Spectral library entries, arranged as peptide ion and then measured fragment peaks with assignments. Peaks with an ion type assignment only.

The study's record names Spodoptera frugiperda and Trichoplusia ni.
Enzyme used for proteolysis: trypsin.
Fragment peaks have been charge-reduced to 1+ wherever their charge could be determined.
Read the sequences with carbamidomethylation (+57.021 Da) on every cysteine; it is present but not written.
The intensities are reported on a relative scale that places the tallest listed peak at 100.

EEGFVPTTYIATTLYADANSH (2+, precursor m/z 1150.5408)
<peaks>
120.08;100% [immonium F]
1163.54;78% [y11]
777.31;72% [y7]
1738.84;69% [y16]
614.25;60% [y6]
543.22;35% [y5]
259.09;32% [b2]
890.39;32% [y8]
428.19;30% [y4]
241.08;30% [b2-H2O]
316.12;28% [b3]
298.11;21% [b3-H2O]
156.08;17% [y1]
</peaks>
Reliability: 0.99

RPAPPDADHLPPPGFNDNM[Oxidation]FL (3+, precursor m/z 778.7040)
<peaks>
1070.54;100% [b10]
957.46;51% [b9]
820.40;34% [b8]
1042.54;30% [a10]
120.08;26% [immonium F]
1167.59;25% [b11]
535.78;17% [b10²⁺]
929.46;15% [a9]
279.17;11% [y2]
1908.89;8% [b18]
709.87;7% [b14²⁺]
1565.80;6% [b15]
634.33;4% [b6]
897.93;4% [b17²⁺]
632.82;4% [b12²⁺]
496.26;3% [internal-PPPGF]
470.23;3% [b9-H2O²⁺]
526.77;2% [b10-H2O²⁺]
</peaks>
Reliability: 0.99